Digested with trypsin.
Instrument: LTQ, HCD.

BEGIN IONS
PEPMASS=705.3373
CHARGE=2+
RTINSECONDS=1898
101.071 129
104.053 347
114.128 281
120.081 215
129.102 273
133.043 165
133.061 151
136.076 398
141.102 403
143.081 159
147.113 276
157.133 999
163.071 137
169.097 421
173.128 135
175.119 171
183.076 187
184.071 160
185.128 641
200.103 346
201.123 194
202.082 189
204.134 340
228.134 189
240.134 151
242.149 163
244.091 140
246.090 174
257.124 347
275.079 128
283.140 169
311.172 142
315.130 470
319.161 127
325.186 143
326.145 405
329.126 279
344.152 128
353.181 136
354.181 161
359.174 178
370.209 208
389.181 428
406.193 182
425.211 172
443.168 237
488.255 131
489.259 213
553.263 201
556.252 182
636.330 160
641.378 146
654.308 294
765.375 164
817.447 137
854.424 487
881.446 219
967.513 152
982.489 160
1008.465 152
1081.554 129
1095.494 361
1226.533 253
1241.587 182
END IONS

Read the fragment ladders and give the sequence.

Converting the precursor at m/z 705.3373 (2+) to neutral mass gives 1408.660 Da.

y series from the C-terminal end, starting value H2O + H+ (19.018):
y1 147.113: +128.095 = K
y2 204.134: +57.021 = G
y3 319.161: +115.027 = D
y4 406.193: +87.032 = S
y5 553.263: +147.070 = F
y6 654.308: +101.045 = T
y8 854.424: +200.116 = a gap, perhaps L/I + S, or T + V
y9 967.513: +113.089 = L/I
y10 1081.554: +114.041 = N
y11 1241.587: +160.033 = C(+57.02)
Intact peptide (MH+) less the final y ion: 168.08 = a gap, perhaps A + P

b series (read from the N-terminus; start 1.007, a proton):
b2 169.097: +168.090 = a gap, perhaps A + P
b3 329.126: +160.029 = C(+57.02)
b4 443.168: +114.042 = N
b5 556.252: +113.084 = L/I

What the steps support is [168.090 Da]C(cam)NL[200.116 Da]TFSDGK; they leave the rest open. L is written for L/I.

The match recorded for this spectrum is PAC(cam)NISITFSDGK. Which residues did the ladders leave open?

PA accounts for the 168.090 gap (calc. 168.090).
SI accounts for the 200.116 gap (calc. 200.116).
The whole peptide comes to 1408.666 Da, against 1408.660 measured.

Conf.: 0.99
Annotated peaks:
- 147.11: y1+
- 204.13: y2+
- 319.16: y3+
- 406.19: y4+
- 553.26: y5+
- 654.31: y6+
- 854.42: y8+
- 967.51: y9+
- 1081.55: y10+
- 1241.59: y11+
- 169.10: b2+
- 329.13: b3+
- 443.17: b4+
- 556.25: b5+
- 129.10: y1-H2O+
- 141.10: a2+
- 120.08: immonium F
- 133.04: immonium C(cam)